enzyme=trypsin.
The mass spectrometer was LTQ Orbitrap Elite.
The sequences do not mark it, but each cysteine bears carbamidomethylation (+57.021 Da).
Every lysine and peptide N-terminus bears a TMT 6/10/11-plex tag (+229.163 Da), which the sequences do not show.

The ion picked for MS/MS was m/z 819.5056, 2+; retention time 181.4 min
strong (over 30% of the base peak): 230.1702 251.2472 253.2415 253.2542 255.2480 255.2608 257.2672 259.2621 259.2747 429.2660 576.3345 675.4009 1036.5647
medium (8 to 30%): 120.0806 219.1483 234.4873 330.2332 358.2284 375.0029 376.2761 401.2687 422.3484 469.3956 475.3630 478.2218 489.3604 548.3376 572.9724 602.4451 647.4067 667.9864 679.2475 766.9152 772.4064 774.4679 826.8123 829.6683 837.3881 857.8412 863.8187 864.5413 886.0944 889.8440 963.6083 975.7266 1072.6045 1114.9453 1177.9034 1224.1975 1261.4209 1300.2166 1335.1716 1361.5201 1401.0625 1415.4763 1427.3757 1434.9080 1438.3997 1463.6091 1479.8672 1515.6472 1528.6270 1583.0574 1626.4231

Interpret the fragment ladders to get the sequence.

At charge 2+, a precursor m/z of 819.5056 gives a neutral mass of 1636.997 Da.

y ladder, starting at 19.018 for water plus a proton, read from the C-terminus:
y1 376.2761: +357.2583 = K(+229.16)
y2 489.3604: +113.0843 = L/I
y3 602.4451: +113.0847 = L/I
y5 864.5413: +262.0962 = perhaps D + F, or M + M (order unknown)
y6 963.6083: +99.0670 = V
Gap from the last y ion to MH+: 674.40 = a stretch of undetermined residues

Reading the b ions from the N-terminus, with a proton (1.007) as the start:
b 358.2284: +357.2211 = perhaps Q, or A + G, after taking off the terminal +229.16 (order unknown)
b 429.2660: +71.0376 = A
b 576.3345: +147.0685 = F
b 675.4009: +99.0664 = V
b 774.4679: +99.0670 = V
b 1036.5647: +262.0968 = perhaps D + F, or M + M (order unknown)
From the last b ion to the whole peptide (MH+, less water): 583.43 = a stretch of undetermined residues

Combined: <357.2211>AFVV<262.0968>LLK. These steps give only the mass of each gap. Read L as L or I.

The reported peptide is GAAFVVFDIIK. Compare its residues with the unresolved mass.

357.2211: (tmt)-GA, 357.222 by calculation
262.0968: FD, 262.095 by calculation
Its calculated mass is 1636.996 Da, and the precursor gives 1636.997.

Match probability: 0.99
Assignments: 376.2761 y1; 489.3604 y2; 602.4451 y3; 864.5413 y5; 963.6083 y6; 358.2284 b2; 429.2660 b3; 576.3345 b4; 675.4009 b5; 774.4679 b6; 1036.5647 b8; 330.2332 a2; 401.2687 a3; 548.3376 a4; 647.4067 a5; 120.0806 immonium F; 230.1702 whole tag